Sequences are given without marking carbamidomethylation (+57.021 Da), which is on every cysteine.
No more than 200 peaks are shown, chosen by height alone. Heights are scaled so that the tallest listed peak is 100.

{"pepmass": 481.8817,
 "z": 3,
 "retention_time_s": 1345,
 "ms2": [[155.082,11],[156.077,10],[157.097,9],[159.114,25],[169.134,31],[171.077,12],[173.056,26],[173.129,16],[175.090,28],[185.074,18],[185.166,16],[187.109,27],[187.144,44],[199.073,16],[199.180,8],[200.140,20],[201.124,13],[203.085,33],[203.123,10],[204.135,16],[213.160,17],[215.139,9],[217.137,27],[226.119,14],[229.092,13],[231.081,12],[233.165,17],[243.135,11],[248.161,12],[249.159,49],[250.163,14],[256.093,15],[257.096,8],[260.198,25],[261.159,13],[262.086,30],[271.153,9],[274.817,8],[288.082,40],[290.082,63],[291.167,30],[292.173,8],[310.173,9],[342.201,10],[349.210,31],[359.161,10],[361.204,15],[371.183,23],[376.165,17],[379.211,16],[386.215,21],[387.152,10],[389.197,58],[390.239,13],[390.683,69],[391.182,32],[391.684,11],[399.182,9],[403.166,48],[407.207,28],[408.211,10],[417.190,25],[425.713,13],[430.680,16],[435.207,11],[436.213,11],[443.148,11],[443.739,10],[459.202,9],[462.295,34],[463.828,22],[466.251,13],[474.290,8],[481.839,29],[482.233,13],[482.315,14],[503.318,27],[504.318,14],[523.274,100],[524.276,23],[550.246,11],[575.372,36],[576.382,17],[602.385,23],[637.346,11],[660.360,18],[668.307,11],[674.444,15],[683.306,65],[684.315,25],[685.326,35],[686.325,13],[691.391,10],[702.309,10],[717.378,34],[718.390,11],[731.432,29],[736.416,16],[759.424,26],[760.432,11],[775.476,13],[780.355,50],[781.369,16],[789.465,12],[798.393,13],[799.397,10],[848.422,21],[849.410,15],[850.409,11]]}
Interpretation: CELFNPCGGRPH
P(correct): 0.99
Mods: only the fixed ones
Calculated monoisotopic mass: 1442.6183 Da
Cleavages seen: 7 of 11
Neutral mass: 1442.623 Da
Termini: one end was not made by the enzyme
Matched peaks: [(156.08, "y1"), (262.09, "a2"), (271.15, "GGR internal"), (290.08, "b2"), (390.68, "y7²⁺"), (391.18, "y7²⁺ M+1"), (391.68, "y7²⁺ M+2"), (403.17, "b3"), (466.25, "y4"), (523.27, "y5"), (524.28, "y5 M+1"), (683.31, "y6"), (684.32, "y6 M+1"), (780.36, "y7")]

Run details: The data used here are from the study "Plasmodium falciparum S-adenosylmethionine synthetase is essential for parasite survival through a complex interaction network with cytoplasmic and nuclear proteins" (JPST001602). Conditions of this sample: organism: Plasmodium falciparum; strain: NF54; extract: streptavidin pull-down of biotinylated proteins; method: nanoLC-MS/MS Orbitrap Exploris 480 DDA positive mode. The peptides result from digestion with trypsin. The experiment used HCD for fragmentation.